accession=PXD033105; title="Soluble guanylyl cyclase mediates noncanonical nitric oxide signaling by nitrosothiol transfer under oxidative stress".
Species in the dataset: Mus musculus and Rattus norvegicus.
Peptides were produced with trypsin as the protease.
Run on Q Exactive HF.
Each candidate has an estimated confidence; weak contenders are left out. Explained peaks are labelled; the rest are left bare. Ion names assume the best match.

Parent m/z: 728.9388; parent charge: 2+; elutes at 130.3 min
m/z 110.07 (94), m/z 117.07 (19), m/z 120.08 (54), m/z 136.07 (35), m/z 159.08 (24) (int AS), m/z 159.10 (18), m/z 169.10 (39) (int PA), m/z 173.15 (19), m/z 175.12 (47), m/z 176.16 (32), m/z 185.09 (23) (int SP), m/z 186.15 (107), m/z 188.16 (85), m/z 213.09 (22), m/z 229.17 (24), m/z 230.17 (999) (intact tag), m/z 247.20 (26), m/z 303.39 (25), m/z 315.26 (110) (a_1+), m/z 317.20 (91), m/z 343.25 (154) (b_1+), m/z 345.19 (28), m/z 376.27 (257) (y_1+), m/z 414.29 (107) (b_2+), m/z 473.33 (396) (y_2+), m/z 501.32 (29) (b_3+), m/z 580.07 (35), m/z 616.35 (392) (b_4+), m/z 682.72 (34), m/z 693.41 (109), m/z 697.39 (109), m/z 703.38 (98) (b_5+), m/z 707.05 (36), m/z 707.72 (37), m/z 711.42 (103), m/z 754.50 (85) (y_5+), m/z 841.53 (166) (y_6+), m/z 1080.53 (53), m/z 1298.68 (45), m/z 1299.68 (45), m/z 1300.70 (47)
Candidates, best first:
1. [+229.1629]-LASDSPALPK[+229.1629] | almost certain, 99%
Chemical formula: C60[13C]8H115N13[15N]2O19
Matched intensity: 68%
Bond coverage: 7 of 9
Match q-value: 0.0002
Protein match: 26S proteasome non-ATPase regulatory subunit 9 (Psmd9, Q9WTV5)
Location: 124-133
Protein's organism: Rattus norvegicus
Order not fixed by the main ion series: P6-L8